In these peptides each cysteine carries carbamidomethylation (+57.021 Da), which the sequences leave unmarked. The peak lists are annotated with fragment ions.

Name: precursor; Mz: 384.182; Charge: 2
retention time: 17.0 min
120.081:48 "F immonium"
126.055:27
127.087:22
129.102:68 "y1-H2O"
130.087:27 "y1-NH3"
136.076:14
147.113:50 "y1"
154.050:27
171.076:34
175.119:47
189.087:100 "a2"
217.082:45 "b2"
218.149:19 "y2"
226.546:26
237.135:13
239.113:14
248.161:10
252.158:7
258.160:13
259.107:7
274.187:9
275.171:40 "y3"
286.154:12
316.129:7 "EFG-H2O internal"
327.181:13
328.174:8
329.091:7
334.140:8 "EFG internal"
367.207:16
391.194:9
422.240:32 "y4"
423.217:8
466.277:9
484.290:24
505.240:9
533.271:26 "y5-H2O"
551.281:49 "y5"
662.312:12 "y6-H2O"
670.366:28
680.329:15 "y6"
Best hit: SEEFGAK (very high)
PTMs: none; Molecular formula: C33H50N8O13; Bonds covered: 6 of 6; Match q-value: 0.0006; Source protein: Glutamate dehydrogenase (Ferpe_1357, H9UD41); Protein positions: 239-245; Precursor neutral mass: 766.349 Da; Peptide ends: one end was not made by the enzyme

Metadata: Material from Fervidobacterium pennivorans DSM 9078 was analysed. The sample: strain: DSM 9078; genome: CP003260. The protease used was trypsin. Instrument of acquisition: Orbitrap Exploris 480.